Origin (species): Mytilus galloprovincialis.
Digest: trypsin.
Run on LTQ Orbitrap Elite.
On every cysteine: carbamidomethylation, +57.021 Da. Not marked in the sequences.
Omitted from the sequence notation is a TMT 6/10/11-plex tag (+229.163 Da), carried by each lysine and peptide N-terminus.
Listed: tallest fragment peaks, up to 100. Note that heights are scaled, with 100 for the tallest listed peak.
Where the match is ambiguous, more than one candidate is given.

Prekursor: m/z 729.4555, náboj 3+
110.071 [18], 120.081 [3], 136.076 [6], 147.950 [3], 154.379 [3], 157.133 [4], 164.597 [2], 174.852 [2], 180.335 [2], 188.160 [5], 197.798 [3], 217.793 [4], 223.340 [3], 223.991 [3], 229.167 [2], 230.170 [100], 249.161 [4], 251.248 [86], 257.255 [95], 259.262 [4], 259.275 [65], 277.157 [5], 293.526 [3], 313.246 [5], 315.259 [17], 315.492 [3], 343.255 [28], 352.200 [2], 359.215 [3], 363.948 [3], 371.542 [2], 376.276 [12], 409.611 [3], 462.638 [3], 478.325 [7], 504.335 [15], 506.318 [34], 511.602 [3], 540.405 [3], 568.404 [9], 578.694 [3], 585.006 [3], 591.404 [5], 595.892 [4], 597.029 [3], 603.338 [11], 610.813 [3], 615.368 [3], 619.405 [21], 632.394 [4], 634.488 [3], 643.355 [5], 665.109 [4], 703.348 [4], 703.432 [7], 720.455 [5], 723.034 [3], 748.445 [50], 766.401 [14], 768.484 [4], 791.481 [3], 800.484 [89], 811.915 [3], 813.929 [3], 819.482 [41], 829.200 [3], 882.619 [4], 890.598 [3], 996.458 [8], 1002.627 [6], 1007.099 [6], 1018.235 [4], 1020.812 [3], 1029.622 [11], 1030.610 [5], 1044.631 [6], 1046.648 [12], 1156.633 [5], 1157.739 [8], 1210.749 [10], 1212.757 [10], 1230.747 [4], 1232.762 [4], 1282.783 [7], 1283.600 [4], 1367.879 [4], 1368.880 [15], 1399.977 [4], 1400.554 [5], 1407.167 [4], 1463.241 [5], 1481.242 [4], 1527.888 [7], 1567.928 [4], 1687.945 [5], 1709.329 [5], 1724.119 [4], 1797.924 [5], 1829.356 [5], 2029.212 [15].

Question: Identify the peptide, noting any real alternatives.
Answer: LYIEAPLKPAQQK
Confidence in the match: firm, 99%

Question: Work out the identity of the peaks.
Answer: 136.076 imm. Y; 230.170 whole tag; 315.259 a1; 343.255 b1; 376.276 y1; 478.325 a2; 504.335 y2; 506.318 b2; 568.404 internal PLK; 591.404 a3; 615.368 y3-NH3; 619.405 b3; 632.394 y3; 703.432 y4; 720.455 a4; 748.445 b4; 800.484 y5; 819.482 b5; 1029.622 b7; 1157.739 y6; 1367.879 y8

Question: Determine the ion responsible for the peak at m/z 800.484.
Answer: m/z 800.484: y5, the last 5 residues (PAQQK), charge 1+.